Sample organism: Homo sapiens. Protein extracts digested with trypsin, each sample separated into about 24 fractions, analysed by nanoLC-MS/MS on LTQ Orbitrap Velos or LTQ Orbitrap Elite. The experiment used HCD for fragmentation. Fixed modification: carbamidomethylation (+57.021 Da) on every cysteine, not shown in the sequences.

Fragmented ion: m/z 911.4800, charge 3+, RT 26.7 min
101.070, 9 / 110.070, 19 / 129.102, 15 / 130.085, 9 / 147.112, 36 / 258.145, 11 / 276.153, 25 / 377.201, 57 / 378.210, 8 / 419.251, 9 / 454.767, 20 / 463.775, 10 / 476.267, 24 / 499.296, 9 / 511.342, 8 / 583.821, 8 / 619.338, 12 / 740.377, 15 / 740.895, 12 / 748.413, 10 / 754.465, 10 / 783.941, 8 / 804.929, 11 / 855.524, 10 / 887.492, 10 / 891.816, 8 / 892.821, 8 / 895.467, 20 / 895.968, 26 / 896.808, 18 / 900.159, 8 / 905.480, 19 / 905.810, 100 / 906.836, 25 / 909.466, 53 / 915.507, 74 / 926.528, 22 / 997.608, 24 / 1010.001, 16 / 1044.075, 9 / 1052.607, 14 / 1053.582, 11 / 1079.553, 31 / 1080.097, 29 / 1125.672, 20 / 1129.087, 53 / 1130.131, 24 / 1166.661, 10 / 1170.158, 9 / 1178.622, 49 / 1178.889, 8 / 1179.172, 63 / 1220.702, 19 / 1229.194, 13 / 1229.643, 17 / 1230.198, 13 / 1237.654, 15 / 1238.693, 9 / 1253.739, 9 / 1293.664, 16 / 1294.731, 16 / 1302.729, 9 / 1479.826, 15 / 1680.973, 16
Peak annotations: y1 +K (147.112), y2 +E (276.153), y3 +T (377.201), y4 +V (476.267), y9 (915.507), y12 +ANH (1237.654), y12(2+) (619.338), y15(2+) +GGQ (740.377), b4 (511.342), b7 +TAA (754.465), b9 +TA (926.528), b9(2+) (463.775), b10(2+) +A (499.296), b18(2+) (909.466), b22(2+) (1079.553), b23(2+) +V (1129.087), b24(2+) +V (1178.622), b26(2+) +TE (1293.664), y1-H2O (129.102), y1-NH3 (130.085), y2-H2O (258.145), b8-H2O(2+) (419.251), b9-H2O(2+) (454.767), precursor-H2O(3+) (905.480), precursor-NH3(3+) (905.810), imm Q (101.070), imm H (110.070)
Peptide: RLLQTAATAAQQGGQANHPTAAVVTEK, probability 99%
Elemental formula: C115H194N38O39 | Calculated mass: 2731.4365 Da | Precursor error: -6.7 ppm | Source protein: Signal transducer and activator of transcription 3 (STAT3, P40763) | Protein positions: 114-140 | Species: Homo sapiens | Stretches of unproven order: R1-Q4, T5-A7, T8-A9, G13-Q15, A16-H18, P19-A22